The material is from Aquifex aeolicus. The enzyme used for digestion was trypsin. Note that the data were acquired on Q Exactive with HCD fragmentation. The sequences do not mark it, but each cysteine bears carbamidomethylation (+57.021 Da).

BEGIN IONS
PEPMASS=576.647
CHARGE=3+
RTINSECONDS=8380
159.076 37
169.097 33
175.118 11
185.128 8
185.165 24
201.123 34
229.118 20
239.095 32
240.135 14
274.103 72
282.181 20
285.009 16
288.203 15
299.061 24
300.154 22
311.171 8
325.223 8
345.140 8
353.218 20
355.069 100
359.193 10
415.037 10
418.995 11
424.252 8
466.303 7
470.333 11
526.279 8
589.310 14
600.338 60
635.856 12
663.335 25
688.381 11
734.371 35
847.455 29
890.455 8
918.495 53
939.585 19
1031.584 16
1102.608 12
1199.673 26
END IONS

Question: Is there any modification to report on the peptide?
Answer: No modification to report.

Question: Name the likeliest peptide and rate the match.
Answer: SADIAAPAIALAHFFGR (confidence 0.99)

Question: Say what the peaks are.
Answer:
  274.103 b_3
  600.338 y_11++
  918.495 y_8
  159.076 b_2
  734.371 y_6
  201.123 int DI-CO
  169.097 int AP
  847.455 y_7
  1199.673 y_11
  663.335 y_5
  300.154 int ADI
  282.181 int PAI
  229.118 int DI
  353.218 int IAAP
  1031.584 y_9
  240.135 int AAP
  1102.608 y_10
  635.856 y_12++
  175.118 y_1
  311.171 int AAPA
  526.279 y_4
  185.128 int IA
  466.303 int PAIAL

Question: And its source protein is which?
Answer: Phosphatidylglycerol--prolipoprotein diacylglyceryl transferase (lgt, O66627), residues 113 to 129.

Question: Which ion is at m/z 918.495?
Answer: The ion observed at m/z 918.495 is y_8. It represents the last 8 residues (ALAHFFGR), charge 1+.

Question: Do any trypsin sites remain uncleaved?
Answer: Zero missed sites.